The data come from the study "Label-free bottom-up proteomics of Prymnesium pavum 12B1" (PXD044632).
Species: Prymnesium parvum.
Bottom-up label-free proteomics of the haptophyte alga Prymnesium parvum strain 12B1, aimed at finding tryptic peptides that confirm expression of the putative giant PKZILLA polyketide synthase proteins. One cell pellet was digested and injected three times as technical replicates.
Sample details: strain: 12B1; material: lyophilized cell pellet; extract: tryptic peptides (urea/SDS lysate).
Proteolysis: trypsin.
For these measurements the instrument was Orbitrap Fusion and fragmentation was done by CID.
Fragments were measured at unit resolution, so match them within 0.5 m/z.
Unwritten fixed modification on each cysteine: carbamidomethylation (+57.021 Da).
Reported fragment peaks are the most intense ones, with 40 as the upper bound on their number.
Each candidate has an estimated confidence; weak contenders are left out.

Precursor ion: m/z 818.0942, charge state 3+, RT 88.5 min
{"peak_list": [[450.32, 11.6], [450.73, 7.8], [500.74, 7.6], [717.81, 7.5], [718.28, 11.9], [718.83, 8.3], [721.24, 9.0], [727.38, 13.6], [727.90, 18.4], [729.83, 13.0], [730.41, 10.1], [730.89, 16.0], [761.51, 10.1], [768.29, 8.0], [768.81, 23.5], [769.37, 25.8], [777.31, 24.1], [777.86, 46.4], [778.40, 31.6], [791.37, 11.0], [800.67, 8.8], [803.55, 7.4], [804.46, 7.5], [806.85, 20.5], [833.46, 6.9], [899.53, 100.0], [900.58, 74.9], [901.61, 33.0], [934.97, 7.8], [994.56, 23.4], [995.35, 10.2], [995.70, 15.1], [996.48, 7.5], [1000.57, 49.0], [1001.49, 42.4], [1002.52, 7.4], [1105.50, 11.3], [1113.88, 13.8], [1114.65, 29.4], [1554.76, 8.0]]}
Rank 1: LLVDKYDM[Oxidation]PM[Oxidation]TLTPSQSIVLR (strong, 90%)
Modified residues: oxidation on M8 and oxidation on M10
Calculated mass: 2451.2753 Da
Error: -5.9 ppm
Explained intensity: 38%
Cleavages seen: 4 of 20
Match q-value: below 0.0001
Source protein: Assimilatory sulfite reductase (ferredoxin) (AB1Y20_008650, A0AB34IV53)
Protein positions: 472-492
Organism: Prymnesium parvum
Stretches of unproven order: L1-D7, P9-L12, P14-R21
Peak assignments: 450.32 = y8²⁺, 500.74 = y9²⁺, 717.81 = b12-H2O²⁺, 729.83 = y13²⁺, 768.81 = b13-H2O²⁺ or b13-NH3²⁺, 777.86 = b13²⁺, 803.55 = y14²⁺, 899.53 = y8, 994.56 = b8, 1000.57 = y9, 1113.88 = y19²⁺ or y10